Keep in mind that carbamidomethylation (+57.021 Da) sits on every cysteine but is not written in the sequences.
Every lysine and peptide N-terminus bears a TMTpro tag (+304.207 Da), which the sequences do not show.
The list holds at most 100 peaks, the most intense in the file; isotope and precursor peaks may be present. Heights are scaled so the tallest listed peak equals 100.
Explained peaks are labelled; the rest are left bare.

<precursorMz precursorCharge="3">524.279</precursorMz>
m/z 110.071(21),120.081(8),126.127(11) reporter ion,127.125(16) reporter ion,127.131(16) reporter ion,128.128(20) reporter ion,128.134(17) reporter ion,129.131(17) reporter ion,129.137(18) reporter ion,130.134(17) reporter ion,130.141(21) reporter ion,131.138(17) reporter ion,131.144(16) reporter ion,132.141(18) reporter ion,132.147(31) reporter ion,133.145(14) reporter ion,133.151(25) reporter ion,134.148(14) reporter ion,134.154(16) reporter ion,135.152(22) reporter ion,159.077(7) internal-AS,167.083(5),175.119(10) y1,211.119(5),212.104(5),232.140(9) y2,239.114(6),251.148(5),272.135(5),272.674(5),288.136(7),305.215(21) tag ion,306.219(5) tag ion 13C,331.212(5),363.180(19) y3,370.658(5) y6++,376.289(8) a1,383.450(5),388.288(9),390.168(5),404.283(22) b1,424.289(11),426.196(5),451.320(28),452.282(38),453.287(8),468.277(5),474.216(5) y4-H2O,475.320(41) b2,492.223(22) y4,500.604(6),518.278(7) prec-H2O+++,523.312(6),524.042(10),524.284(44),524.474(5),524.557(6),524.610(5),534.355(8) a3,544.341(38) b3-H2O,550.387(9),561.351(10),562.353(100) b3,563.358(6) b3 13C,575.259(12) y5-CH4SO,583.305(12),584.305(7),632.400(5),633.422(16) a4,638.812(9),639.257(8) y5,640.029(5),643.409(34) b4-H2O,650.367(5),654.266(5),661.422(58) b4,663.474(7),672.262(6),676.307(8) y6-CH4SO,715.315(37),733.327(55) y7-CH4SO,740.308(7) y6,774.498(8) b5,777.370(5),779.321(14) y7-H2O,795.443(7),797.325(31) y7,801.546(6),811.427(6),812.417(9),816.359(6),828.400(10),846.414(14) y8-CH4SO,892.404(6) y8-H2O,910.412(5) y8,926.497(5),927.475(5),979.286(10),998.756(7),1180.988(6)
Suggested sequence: VASVLGTM(+15.99)EMGR, secure, 99%
Modifications: oxidation on M8 | Elemental formula: C59[13C]7H116N16[15N]2O21S2 | Theoretical neutral mass: 1569.8179 Da | Matched intensity: 66% | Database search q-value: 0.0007 | Protein: Aflatoxin B1 aldehyde reductase member 2 (AKR7A2, O43488) | Protein positions: 38-49 | Measured neutral mass: 1569.815 Da | Stretches of unproven order: none

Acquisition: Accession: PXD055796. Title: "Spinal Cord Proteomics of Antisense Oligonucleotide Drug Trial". The sample was obtained from Homo sapiens. Sample details: run type: fraction series; material: spinal cord tissue; extract: high-pH reversed-phase peptide fraction; fraction: 06. Protease used: trypsin. Fragmentation by HCD; spectra measured on Orbitrap Astral.